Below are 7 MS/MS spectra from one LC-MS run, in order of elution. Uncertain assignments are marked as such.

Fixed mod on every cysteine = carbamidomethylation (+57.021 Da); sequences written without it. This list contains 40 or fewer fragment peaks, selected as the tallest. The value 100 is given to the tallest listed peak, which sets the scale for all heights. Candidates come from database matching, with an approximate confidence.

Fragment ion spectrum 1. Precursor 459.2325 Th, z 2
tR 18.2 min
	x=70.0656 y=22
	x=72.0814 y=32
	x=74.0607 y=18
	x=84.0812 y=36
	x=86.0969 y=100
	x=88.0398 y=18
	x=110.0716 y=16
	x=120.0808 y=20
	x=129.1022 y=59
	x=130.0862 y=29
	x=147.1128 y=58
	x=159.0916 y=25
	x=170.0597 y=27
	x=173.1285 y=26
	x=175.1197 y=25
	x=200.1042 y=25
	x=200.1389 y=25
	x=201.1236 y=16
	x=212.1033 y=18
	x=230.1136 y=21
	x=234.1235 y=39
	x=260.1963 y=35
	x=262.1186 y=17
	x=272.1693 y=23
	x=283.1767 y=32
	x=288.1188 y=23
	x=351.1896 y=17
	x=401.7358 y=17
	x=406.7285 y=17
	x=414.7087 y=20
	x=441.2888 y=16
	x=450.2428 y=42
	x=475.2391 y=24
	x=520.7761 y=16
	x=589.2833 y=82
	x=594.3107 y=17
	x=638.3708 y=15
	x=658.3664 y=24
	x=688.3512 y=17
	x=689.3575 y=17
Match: AGTVNWNR [75%]; or another sequence or form [25%]
Ions assigned: 72.0814: immonium V, 74.0607: immonium T, 159.0916: immonium W, 175.1197: y1, 212.1033: b3-H2O, 230.1136: b3, 414.7087: y7-H2O(2+), 475.2391: y3, 589.2833: y4, 688.3512: y5

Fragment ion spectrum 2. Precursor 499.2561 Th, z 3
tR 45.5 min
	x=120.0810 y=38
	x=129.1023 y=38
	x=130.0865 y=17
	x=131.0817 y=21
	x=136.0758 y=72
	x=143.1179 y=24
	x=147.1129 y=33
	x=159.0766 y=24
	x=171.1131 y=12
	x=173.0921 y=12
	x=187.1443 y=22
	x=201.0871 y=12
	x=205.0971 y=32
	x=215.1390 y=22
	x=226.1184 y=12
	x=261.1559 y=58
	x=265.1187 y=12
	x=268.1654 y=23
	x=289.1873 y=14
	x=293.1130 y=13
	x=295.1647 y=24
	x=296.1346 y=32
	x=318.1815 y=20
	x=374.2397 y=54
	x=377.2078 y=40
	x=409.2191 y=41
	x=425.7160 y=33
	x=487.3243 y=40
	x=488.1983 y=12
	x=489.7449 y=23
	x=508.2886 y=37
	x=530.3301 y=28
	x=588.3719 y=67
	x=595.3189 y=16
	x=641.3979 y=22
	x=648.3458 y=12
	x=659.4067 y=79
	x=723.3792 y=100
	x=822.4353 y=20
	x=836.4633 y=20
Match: unassigned
Several fragments fit a peptide of similar m/z: SAHLVSAGLATLLNK, 3+, precursor 498.96. Ions: 147.1129: y1, 159.0766: b2, 261.1559: y2, 296.1346: b3, 374.2397: y3, 409.2191: b4, 487.3243: y4, 508.2886: b5, 588.3719: y5, 595.3189: b6, 659.4067: y6, 723.3792: b8, 836.4633: b9

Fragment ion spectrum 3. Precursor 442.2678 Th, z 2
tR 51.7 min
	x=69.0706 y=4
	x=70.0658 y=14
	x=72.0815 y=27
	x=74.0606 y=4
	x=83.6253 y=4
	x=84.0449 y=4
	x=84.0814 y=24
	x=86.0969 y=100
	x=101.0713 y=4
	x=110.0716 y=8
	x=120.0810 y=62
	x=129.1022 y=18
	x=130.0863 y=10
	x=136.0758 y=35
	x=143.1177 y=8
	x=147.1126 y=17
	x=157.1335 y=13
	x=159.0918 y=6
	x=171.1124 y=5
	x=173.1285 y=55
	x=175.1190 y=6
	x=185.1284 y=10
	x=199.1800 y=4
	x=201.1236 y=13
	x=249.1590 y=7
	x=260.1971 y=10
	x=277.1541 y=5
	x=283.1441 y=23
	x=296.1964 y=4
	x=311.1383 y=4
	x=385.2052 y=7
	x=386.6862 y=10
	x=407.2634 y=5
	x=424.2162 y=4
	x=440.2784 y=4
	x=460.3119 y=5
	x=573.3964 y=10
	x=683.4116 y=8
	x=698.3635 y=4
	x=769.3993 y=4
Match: FYISILK [65%]; or SLYIFLK [5%]; or another sequence or form [30%]
The evidence is split between these peptides.
Ions assigned under the best match: 84.0814: immonium K-NH3, 86.0969: immonium L/I, 120.0810: immonium F, 129.1022: y1-H2O, 130.0863: y1-NH3, 136.0758: immonium Y, 147.1126: y1, 173.1285: internal IS-CO, 201.1236: internal IS, 249.1590: internal YI-CO, 260.1971: y2, 277.1541: internal YI, 283.1441: a2, 311.1383: b2, 460.3119: y4, 573.3964: y5

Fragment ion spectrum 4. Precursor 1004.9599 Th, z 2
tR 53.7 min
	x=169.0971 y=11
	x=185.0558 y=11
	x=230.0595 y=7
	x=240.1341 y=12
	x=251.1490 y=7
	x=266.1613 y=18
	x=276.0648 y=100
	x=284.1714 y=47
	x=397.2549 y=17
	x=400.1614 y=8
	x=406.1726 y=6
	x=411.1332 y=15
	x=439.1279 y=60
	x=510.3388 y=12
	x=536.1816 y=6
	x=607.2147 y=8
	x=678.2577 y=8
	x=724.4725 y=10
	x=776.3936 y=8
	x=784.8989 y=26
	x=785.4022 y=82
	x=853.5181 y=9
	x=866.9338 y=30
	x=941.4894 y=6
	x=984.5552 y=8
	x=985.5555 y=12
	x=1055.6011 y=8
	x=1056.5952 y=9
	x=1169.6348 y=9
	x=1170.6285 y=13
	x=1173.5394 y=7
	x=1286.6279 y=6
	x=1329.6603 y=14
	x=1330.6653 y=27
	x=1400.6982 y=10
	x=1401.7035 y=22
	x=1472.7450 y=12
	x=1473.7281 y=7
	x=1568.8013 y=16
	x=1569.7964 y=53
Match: no peptide assigned

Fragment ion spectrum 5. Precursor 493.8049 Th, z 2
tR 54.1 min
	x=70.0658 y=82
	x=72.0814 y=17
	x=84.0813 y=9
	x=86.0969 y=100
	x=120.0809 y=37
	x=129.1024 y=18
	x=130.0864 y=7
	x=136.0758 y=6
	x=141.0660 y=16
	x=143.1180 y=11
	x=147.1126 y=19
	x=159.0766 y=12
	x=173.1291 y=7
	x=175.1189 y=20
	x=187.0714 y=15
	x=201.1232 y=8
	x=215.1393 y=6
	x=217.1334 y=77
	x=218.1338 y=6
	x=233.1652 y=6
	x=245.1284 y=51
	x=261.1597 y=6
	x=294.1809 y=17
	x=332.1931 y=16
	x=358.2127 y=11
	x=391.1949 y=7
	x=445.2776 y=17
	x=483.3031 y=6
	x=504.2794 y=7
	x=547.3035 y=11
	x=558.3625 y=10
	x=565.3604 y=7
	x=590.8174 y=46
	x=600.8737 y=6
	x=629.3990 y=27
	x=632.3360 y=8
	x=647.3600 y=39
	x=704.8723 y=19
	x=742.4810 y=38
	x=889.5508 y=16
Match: unidentified

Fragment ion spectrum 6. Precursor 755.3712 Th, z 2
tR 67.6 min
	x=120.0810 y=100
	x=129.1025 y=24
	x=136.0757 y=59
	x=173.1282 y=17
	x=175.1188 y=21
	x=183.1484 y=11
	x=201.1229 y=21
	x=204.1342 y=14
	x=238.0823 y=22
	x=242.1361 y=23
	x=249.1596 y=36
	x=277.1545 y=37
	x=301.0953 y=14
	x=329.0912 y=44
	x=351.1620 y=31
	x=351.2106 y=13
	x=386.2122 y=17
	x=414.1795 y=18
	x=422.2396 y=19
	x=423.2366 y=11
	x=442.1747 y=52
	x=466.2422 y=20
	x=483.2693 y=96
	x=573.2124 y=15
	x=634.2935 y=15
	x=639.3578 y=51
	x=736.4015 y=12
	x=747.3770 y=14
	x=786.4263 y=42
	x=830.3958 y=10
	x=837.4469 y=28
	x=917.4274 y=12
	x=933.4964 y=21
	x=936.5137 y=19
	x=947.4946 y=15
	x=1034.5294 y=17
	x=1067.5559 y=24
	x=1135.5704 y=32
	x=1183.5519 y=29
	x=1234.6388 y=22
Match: none found
Several fragments fit a peptide of similar m/z: LYVTSSLLSAWDR, 2+, precursor 755.90. Ions: 175.1188: y1, 277.1545: b2, 634.2935: y5, 747.3770: y6, 947.4946: y8, 1034.5294: y9, 1135.5704: y10, 1234.6388: y11

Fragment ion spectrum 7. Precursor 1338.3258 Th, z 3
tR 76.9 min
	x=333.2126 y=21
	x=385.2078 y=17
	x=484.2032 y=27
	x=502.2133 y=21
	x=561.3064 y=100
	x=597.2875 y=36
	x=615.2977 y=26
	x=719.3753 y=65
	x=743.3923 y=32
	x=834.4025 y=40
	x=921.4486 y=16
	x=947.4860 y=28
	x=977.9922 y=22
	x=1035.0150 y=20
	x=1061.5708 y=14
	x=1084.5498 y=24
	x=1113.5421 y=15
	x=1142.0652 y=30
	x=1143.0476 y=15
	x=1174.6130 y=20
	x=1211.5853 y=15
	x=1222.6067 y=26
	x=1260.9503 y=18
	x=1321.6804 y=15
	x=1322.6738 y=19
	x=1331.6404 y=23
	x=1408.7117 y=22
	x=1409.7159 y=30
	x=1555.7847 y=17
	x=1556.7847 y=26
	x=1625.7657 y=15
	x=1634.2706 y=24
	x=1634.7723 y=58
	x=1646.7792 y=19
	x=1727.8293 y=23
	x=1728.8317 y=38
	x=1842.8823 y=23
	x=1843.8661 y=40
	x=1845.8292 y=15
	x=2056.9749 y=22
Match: unknown

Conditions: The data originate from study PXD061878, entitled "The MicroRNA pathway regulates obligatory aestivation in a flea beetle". Sample: Psylliodes chrysocephalus. The proteins were cleaved with trypsin. Spectra were recorded on Q Exactive using HCD fragmentation.